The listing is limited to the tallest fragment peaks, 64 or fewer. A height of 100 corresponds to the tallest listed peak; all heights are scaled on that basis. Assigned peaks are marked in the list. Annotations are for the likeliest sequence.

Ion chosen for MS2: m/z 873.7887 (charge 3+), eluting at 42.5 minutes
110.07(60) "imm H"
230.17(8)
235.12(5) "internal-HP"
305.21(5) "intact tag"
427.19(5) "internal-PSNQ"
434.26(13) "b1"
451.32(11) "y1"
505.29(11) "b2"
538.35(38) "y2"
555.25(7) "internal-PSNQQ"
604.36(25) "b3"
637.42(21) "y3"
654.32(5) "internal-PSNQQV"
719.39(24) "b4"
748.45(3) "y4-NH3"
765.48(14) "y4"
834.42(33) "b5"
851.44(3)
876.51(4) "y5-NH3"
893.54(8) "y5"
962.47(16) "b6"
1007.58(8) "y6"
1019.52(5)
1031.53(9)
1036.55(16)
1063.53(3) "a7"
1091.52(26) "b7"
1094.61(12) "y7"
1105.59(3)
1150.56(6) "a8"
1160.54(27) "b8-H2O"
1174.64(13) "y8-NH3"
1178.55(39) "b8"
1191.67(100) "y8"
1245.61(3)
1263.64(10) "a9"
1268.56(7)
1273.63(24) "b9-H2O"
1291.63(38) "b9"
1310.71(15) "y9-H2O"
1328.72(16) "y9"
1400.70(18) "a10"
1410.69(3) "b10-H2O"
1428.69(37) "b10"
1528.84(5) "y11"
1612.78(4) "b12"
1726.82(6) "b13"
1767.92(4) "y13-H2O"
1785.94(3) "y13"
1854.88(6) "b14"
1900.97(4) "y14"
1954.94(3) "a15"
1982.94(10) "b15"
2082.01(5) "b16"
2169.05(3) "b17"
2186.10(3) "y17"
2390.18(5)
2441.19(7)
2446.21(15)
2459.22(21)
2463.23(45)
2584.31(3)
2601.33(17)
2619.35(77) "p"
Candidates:
1. [TMTpro]-EAVDDQESLHPSNQQVSK[TMTpro] (0.99)
Modifications: a TMTpro tag on the N-terminus and a TMTpro tag on K18
Formula: C98[13C]14H181N27[15N]4O40
Calculated monoisotopic mass: 2618.3433 Da
Share of listed intensity explained: 83%
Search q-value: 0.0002
Organism: Rattus norvegicus
Neutral mass: 2618.344 Da
Residues whose order the peaks leave open: none

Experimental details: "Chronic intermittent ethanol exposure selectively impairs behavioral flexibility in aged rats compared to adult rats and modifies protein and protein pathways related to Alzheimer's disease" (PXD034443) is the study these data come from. Taxonomy: Rattus norvegicus. Proteolytic enzyme: trypsin. Measured on Q Exactive HF.